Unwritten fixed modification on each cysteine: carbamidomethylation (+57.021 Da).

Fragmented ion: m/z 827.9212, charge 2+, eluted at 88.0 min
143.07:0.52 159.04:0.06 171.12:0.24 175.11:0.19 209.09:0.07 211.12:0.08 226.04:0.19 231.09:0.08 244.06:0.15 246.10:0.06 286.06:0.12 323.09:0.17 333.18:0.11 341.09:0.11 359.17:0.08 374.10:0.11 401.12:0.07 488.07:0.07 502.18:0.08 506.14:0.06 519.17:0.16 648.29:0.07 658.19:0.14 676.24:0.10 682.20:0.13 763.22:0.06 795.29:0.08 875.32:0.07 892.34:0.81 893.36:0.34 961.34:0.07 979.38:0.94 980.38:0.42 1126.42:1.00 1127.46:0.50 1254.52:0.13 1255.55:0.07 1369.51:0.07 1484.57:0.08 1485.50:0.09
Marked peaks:
- 175.11: y1 +R
- 246.10: y2 +A
- 333.18: y3 +S
- 519.17: y4 +W
- 682.20: y5 +Y
- 795.29: y6 +L
- 892.34: y7 +P
- 979.38: y8 +S
- 1126.42: y9 +F
- 1254.52: y10 +K
- 1369.51: y11 +D
- 1484.57: y12 +D
- 171.12: b2 +GI
- 286.06: b3 +D
- 401.12: b4 +D
- 676.24: b6 +KF
- 763.22: b7 +S
- 502.18: y4-NH3
- 875.32: y7-NH3
- 961.34: y8-H2O
- 658.19: b6-H2O
- 143.07: a2
- 648.29: a6
- 159.04: Imm-W
- 893.36: y7 isotope
- 980.38: y8 isotope
- 1127.46: y9 isotope
- 1255.55: y10 isotope
- 1485.50: y12 isotope
Putative peptide: GIDDKFSPLYWSAR (99%)
Chemical formula: C77H111N19O22; Calculated mass: 1653.8151 Da; Mass error: +7.7 ppm; Matched intensity: 85%; Cleavages seen: 12 of 13; Neutral mass: 1653.828 Da

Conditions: Species in the dataset: Vibrio cholerae O1 biovar El Tor str. N16961 and Vibrio phage ICP1_2006_E. Sample conditions: strain: ICP1_2006_Dha_E deltaCRISPR deltacas2-3; material: purified ICP1 virions; genotype: PLE-negative host; treatment: infection with ICP1_2006_Dha_E deltaCRISPR deltacas2-3 at MOI 2.5. Protein digestion was performed with trypsin. Instrument and fragmentation method: Orbitrap Fusion Lumos, HCD. Fragments were measured at unit resolution, so match them within 0.5 m/z.